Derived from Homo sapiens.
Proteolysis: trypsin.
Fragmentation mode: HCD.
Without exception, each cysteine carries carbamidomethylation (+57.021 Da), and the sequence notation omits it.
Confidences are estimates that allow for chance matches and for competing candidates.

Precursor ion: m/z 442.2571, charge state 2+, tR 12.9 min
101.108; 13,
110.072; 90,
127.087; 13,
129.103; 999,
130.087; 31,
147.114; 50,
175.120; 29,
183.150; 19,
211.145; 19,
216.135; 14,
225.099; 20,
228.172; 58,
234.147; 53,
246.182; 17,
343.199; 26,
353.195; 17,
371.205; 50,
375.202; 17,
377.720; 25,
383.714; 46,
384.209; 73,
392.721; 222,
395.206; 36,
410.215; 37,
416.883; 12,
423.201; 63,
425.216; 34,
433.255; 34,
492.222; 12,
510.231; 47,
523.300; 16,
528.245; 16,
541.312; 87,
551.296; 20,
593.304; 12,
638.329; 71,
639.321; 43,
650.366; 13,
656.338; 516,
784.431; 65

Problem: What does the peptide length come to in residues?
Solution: Peptide length = 8 residues.

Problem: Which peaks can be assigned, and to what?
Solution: y1 at 147.114, y2 at 234.147, y3 at 371.205, y5 at 541.312, y6 at 656.338, y7 at 784.431, y7²⁺ at 392.721, b2 at 228.172, b3 at 343.199, b6 at 650.366, y1-H2O at 129.103, y1-NH3 at 130.087, y2-H2O at 216.135, y3-H2O at 353.195, y5-H2O at 523.300, y6-H2O at 638.329, y7-H2O²⁺ at 383.714, y7-NH3²⁺ at 384.209, b2-NH3 at 211.145, int(HS) at 225.099, int(GLHS) at 395.206, int(N(deam)GLH) at 423.201, K immonium at 101.108, H immonium at 110.072

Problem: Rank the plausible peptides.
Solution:
#1 VKN(deam)GLHSK (high, 99%)

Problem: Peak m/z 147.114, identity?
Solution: The m/z 147.114 peak is y1, meaning the last residue (K), charge 1+.

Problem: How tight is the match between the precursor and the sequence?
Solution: The error is +8.3 ppm, given a calculated m/z of 442.2534.

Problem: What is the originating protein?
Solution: Fibroblast growth factor-binding protein 1 (FGFBP1, Q14512), residues 27 to 34.

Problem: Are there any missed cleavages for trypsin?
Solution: The count is 1, after K2.